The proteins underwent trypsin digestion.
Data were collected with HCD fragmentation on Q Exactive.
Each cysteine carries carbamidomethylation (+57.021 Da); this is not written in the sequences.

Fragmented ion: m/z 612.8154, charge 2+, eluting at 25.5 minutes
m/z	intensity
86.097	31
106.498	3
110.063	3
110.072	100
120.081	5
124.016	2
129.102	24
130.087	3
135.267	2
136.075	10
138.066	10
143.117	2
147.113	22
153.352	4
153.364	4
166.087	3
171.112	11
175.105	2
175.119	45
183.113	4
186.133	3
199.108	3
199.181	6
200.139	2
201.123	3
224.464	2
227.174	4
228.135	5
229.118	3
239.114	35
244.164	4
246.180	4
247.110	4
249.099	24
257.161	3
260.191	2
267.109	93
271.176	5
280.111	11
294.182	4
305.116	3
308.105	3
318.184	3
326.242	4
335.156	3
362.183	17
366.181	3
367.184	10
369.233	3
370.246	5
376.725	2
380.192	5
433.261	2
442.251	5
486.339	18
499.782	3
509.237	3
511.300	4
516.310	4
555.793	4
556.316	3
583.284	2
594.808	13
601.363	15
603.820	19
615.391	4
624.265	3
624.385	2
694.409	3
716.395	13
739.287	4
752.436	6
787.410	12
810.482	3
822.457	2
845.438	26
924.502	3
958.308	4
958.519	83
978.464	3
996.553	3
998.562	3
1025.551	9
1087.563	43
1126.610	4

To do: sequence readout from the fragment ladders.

From precursor m/z 612.8154 and charge 2+, the neutral mass comes to 1223.616 Da.

y-ion series, C-terminus onward, starting at 19.018 (water plus a proton):
y1 175.119: +156.101 = R
y ion 486.339: +311.220 = residues not identified by this step
y ion 601.363: +115.024 = D
y ion 716.395: +115.032 = D
y ion 845.438: +129.043 = E
y ion 958.519: +113.081 = L/I
y ion 1087.563: +129.044 = E
Delta mass, final y ion to intact peptide (MH+): 137.06 = H

b series from the N-terminal end, starting value H+ (1.007):
b2 267.109: +266.102 = a gap that could be E + H
b3 380.192: +113.083 = L/I
b4 509.237: +129.045 = E
b5 624.265: +115.028 = D
b6 739.287: +115.022 = D

Sequence with mass gaps: HELEDD<311.220>R. Any L could be I.

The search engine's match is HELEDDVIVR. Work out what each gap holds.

VIV accounts for the 311.220 gap (calc. 311.221).
Calculated mass 1223.615 Da; observed 1223.616 Da.

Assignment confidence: firm
Peak identities: 175.119 [y1 +R], 486.339 [y4 +VIV], 601.363 [y5 +D], 716.395 [y6 +D], 845.438 [y7 +E], 958.519 [y8 +L], 1087.563 [y9 +E], 267.109 [b2 +HE], 380.192 [b3 +L], 509.237 [b4 +E], 624.265 [b5 +D], 739.287 [b6 +D], 257.161 [y2-NH3], 370.246 [y3-NH3], 249.099 [b2-H2O], 362.183 [b3-H2O], 239.114 [a2], 86.097 [imm. L/I], 110.072 [imm. H]